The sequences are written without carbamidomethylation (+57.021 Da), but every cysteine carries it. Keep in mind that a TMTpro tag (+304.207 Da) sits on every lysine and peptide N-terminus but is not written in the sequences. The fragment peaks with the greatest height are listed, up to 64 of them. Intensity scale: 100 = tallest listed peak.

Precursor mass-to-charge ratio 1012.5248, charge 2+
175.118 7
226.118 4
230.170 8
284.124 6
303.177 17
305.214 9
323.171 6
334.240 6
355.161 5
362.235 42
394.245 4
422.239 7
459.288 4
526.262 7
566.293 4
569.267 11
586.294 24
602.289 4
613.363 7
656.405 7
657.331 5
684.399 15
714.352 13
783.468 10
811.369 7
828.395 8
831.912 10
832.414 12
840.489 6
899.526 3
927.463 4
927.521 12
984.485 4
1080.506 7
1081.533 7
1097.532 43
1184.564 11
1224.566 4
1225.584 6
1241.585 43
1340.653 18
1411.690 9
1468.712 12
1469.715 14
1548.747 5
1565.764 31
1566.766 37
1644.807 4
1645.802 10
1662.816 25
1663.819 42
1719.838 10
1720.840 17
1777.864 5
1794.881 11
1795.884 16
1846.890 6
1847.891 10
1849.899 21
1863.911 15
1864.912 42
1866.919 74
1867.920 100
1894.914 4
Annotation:
- y1, 175.118
- internal-PGA, 226.118
- internal-PGE, 284.124
- y3, 303.177
- intact tag, 305.214
- internal-PPGA, 323.171
- a1, 334.240
- internal-APGE, 355.161
- b1, 362.235
- internal-PPGAV, 422.239
- b2, 459.288
- y6-NH3, 569.267
- y6, 586.294
- b4, 613.363
- a5, 656.405
- y7, 657.331
- b5, 684.399
- y8, 714.352
- b6, 783.468
- y9-NH3, 811.369
- y9, 828.395
- y19++, 831.912
- y19++ iso1, 832.414
- b7, 840.489
- a8, 899.526
- y10, 927.463
- b8, 927.521
- y11, 984.485
- y12-NH3, 1080.506
- y12, 1097.532
- y13, 1184.564
- y14-NH3, 1224.566
- y14, 1241.585
- y15, 1340.653
- y16, 1411.690
- y17, 1468.712
- y17 iso1, 1469.715
- y18-NH3, 1548.747
- y18, 1565.764
- y18 iso1, 1566.766
- y19-H2O, 1644.807
- y19-NH3, 1645.802
- y19, 1662.816
- y19 iso1, 1663.819
Proposed peptides:
1. GPPGAVGSP[Oxidation]GVNGAPGEAGR, 90%
Mass error: -2.8 ppm
Explained intensity: 61%
Measured neutral mass: 2023.035 Da
Order not shown by the fragments: P15-E17, A18-G19

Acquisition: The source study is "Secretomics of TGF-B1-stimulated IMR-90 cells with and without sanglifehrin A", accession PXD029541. The sample is from Homo sapiens. The study asks whether the natural product sanglifehrin A, which targets the collagen chaperone cyclophilin B, reduces collagen secretion by activated myofibroblasts. The secreted proteins of TGF-beta1-stimulated IMR-90 lung fibroblasts, with and without sanglifehrin A, were profiled by TMT-labelled quantitative proteomics. Each run holds a fraction of one multiplexed pool. Experimental condition: strain: IMR-90; material: lung fibroblast culture supernatant (secretome); method: TMT multiplexed, Orbitrap Fusion Lumos; extract: tryptic peptides. The peptides result from digestion with trypsin.